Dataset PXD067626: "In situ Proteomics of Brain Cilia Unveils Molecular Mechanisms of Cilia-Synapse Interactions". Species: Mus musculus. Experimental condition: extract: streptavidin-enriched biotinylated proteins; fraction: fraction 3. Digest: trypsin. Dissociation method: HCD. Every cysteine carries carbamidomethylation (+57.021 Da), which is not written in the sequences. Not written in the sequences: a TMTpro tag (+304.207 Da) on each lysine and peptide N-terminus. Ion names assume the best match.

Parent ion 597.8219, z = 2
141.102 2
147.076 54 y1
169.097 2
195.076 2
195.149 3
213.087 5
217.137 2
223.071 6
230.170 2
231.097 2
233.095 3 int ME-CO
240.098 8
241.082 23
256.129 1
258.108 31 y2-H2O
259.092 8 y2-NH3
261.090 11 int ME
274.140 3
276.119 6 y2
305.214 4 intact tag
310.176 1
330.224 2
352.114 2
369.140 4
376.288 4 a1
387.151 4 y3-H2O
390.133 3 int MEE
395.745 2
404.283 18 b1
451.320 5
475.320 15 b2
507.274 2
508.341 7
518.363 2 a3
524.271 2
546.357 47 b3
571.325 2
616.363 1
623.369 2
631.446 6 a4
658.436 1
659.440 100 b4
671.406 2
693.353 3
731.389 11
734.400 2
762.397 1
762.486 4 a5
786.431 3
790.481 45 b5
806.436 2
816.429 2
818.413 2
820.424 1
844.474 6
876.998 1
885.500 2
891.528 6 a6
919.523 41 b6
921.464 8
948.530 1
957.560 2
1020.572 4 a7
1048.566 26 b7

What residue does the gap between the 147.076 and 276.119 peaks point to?
Observed difference: 129.043. Matching residue: glutamate (E). Residue mass: 129.043.

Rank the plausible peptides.
VAALMEEQ
Match confidence: 99%

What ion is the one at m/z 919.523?
The ion b6 accounts for m/z 919.523: the first 6 residues (VAALME), charge 1+.

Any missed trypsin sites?
None were missed.

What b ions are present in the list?
b1, b2, b3, b4, b5, b6 and b7.

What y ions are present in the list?
y1 and y2.